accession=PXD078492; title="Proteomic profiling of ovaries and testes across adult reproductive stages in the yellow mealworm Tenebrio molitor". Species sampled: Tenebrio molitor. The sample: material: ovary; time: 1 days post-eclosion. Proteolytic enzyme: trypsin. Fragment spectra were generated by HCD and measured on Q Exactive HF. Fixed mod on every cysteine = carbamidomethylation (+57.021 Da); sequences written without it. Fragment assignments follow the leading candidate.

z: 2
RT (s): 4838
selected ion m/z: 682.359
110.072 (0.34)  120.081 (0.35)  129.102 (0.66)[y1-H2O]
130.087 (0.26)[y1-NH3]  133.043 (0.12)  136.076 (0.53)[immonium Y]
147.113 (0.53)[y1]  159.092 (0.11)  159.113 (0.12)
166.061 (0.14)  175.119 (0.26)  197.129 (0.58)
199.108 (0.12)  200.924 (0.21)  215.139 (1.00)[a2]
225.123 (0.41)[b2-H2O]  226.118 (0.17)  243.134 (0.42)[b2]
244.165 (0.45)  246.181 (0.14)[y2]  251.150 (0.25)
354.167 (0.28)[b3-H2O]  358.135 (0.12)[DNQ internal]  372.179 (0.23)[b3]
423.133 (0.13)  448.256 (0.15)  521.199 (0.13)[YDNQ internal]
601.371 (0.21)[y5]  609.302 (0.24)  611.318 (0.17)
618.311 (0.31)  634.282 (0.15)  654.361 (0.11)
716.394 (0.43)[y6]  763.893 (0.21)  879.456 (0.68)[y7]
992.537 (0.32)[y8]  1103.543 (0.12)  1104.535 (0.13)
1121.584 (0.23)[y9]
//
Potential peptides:
1. ELELYDNQIVK (0.99)
Protein match: Dynein axonemal assembly factor 1 homolog (GEV33_002728, A0A8J6HR08)
Observed mass: 1362.703 Da